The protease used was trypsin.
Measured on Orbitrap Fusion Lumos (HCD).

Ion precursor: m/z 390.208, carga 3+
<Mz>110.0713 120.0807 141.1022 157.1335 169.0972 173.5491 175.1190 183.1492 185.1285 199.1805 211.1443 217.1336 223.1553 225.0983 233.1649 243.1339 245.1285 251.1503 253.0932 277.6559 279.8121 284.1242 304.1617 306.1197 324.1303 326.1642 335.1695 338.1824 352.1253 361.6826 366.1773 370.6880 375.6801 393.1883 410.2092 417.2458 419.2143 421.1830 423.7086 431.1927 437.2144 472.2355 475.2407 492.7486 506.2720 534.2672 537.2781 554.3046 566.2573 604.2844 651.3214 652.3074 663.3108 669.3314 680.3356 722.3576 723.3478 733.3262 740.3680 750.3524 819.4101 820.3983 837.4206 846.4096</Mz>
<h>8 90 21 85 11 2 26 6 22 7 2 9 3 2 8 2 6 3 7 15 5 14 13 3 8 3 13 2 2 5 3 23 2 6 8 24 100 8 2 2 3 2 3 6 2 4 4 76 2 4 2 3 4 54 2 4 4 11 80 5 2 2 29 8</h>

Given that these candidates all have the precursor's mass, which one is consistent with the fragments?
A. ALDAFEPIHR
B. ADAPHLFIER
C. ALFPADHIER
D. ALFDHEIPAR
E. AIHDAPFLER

Best fit: C

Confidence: 99%
Assigned peaks:
* 110.0713 = Imm-H
* 120.0807 = Imm-F
* 141.1022 = internal-PA-CO
* 157.1335 = a2
* 169.0972 = internal-PA
* 175.1190 = y1
* 185.1285 = b2
* 217.1336 = internal-FP-CO
* 223.1553 = internal-HI-CO
* 225.0983 = internal-DH-CO
* 243.1339 = internal-IE
* 245.1285 = internal-FP
* 251.1503 = internal-HI
* 253.0932 = internal-DH
* 277.6559 = y4^2
* 279.8121 = y7^3
* 284.1242 = internal-PAD
* 304.1617 = y2
* 324.1303 = internal-ADH
* 326.1642 = y5-H2O^2
* 335.1695 = y5^2
* 361.6826 = y6-H2O^2
* 366.1773 = internal-DHI
* 370.6880 = y6^2
* 410.2092 = y7-H2O^2
* 417.2458 = y3
* 419.2143 = y7^2
* 421.1830 = internal-PADH
* 431.1927 = internal-FPAD
* 437.2144 = internal-ADHI
* 492.7486 = y8^2
* 534.2672 = internal-PADHI
* 537.2781 = y4-NH3
* 554.3046 = y4
* 651.3214 = y5-H2O
* 652.3074 = y5-NH3
* 663.3108 = internal-PADHIE
* 669.3314 = y5
* 722.3576 = y6-H2O
* 723.3478 = y6-NH3
* 740.3680 = y6
* 819.4101 = y7-H2O
* 820.3983 = y7-NH3
* 837.4206 = y7